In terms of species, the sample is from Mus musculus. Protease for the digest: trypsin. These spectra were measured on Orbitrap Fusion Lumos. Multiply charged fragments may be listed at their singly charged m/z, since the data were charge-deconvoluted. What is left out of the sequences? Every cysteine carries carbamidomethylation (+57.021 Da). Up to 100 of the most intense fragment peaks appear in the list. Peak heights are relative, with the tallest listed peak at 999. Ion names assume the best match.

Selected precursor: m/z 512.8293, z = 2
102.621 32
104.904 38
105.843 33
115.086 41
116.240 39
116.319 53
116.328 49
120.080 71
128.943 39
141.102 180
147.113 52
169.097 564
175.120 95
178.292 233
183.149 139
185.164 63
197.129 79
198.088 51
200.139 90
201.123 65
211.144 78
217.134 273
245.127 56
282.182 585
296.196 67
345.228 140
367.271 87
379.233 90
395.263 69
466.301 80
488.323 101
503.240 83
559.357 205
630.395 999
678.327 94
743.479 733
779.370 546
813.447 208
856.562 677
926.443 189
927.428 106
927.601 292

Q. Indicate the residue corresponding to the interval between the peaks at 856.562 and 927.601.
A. Observed difference: 71.039. Matching residue: alanine (A). Residue mass: 71.037.

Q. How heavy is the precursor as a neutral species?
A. Neutral mass: 1023.644 Da; formula: (m/z − 1.00728) × 2.

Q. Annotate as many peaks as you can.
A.
y1 +R 175.120
y4 +IIS 488.323
y5 +A 559.357
y6 +A 630.395
y7 +I 743.479
y8 +L 856.562
y9 +A 927.601
b2 +PA 169.097
b3 +L 282.182
b4 +I 395.263
b5 +A 466.301
y2-NH3 245.127
a2 141.102
a4 367.271
int(IS) 201.123

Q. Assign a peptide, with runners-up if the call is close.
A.
* PALIAAIISR - 0.99

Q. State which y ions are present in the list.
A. y1, y4, y5, y6, y7, y8 and y9.

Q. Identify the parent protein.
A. Lysozyme g-like protein 2 (Lyg2, Q3V1I0), residues 96 to 105.